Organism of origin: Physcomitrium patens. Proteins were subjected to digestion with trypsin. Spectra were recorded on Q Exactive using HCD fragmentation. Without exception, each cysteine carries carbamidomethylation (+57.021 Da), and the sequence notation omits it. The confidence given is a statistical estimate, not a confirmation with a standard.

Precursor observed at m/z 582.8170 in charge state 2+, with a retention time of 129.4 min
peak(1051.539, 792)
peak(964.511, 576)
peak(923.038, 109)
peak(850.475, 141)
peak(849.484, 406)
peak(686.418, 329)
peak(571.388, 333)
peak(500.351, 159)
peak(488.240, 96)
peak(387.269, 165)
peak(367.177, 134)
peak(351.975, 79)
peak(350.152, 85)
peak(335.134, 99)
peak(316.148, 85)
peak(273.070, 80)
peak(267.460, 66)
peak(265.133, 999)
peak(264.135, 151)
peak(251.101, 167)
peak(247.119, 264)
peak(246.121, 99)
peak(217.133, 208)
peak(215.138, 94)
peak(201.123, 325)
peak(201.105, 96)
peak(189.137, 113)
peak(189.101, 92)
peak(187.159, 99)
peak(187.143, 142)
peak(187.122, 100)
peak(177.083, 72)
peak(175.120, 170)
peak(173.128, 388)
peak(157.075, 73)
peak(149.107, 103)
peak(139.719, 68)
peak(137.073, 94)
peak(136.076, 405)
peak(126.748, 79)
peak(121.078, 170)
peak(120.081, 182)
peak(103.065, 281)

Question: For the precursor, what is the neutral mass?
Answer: First m/z − 1.00728, then × 2: 1163.619 Da.

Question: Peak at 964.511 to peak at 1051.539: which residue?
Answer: They sit 87.028 apart, and that matches serine (S) (residue mass 87.032).

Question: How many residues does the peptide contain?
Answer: 10 residues.

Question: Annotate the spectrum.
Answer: 136.076 -> imm. Y, 173.128 -> a2, 175.120 -> y1, 201.123 -> b2, 316.148 -> b3, 387.269 -> y3, 500.351 -> y4, 571.388 -> y5, 686.418 -> y6, 849.484 -> y7, 964.511 -> y8, 1051.539 -> y9

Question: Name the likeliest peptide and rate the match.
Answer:
1. ISDYDALIVR: 0.99